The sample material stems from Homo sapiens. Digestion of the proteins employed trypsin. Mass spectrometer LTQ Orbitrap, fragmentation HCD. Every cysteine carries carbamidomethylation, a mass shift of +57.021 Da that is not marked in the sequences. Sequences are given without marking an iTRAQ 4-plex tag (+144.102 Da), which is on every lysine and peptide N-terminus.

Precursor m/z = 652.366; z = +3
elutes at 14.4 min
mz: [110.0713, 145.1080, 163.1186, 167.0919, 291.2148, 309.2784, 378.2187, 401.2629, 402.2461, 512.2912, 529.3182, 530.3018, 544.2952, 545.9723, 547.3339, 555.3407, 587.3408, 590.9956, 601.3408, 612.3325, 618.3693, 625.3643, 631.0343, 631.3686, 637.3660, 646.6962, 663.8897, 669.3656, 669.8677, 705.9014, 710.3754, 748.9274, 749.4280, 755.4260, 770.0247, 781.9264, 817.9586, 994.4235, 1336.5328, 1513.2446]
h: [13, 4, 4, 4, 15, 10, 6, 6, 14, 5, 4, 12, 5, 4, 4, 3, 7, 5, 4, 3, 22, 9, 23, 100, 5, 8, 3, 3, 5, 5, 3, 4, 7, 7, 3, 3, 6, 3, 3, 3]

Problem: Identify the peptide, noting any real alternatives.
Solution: LHSM[+15.9949]KEGIHAQQK, probability 0.99

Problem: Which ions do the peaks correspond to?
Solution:
291.2148	y1 +K
547.3339	y3 +QQ
618.3693	y4 +A
755.4260	y5 +H
378.2187	y5(2+)
663.8897	y9(2+)
544.2952	b7(2+)
669.3656	b9(2+) +IH
401.2629	y2-H2O
402.2461	y2-NH3
529.3182	y3-H2O
530.3018	y3-NH3
601.3408	y4-NH3
631.0343	precursor-CH4SO(3+)
646.6962	precursor-NH3(3+)
110.0713	H immonium
145.1080	cleaved tag
669.8677	b9(2+) M+1

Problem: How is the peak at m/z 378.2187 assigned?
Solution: The identity of the m/z 378.2187 peak is y5(2+): the last 5 residues (HAQQK), charge 2+.

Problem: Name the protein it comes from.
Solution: Alpha-S1-casein (CSN1S1, P02662, Bos taurus), residues 135 to 147.

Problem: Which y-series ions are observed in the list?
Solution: y1, y3, y4, y5 and y9.